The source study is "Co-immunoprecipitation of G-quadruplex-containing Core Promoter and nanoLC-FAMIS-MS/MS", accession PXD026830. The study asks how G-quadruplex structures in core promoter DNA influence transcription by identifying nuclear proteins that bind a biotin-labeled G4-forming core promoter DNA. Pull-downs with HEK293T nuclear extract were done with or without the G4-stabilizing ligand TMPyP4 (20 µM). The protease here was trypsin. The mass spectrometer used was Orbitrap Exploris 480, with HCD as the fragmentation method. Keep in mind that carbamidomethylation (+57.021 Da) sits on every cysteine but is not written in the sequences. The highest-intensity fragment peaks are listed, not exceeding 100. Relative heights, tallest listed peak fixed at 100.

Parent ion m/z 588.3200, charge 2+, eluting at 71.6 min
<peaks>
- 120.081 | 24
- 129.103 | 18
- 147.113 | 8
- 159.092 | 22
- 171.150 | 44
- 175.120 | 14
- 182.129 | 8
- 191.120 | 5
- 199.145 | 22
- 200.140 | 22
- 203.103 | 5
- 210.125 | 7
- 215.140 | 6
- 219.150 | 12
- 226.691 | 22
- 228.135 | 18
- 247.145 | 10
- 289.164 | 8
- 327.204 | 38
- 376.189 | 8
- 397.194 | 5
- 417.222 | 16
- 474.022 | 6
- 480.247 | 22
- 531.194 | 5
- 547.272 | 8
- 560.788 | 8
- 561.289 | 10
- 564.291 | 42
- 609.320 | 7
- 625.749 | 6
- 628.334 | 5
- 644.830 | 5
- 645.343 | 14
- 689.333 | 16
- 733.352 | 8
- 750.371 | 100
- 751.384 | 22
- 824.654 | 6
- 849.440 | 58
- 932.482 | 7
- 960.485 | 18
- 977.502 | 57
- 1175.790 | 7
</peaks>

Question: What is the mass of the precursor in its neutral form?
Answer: Using (m/z − 1.00728) × 2, the mass is 1174.625 Da.

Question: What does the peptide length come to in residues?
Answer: 9 residues in total.

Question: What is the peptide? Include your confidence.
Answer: VVQVWFQNR (prob. 99%)

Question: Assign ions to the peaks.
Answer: {"120.081": "F immonium", "159.092": "W immonium", "171.150": "a(2)", "175.120": "y(1)", "199.145": "b(2)", "200.140": "internal-VQ-CO", "228.135": "internal-VQ", "289.164": "y(2)", "327.204": "b(3)", "417.222": "y(3)", "561.289": "internal-QVWF", "564.291": "y(4)", "733.352": "y(5)-NH3", "750.371": "y(5)", "849.440": "y(6)", "977.502": "y(7)"}

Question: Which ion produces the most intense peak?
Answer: That peak, m/z 750.371, is y(5): the last 5 residues (WFQNR), charge 1+.

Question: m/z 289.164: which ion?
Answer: m/z 289.164 represents y(2), namely the last 2 residues (NR), charge 1+.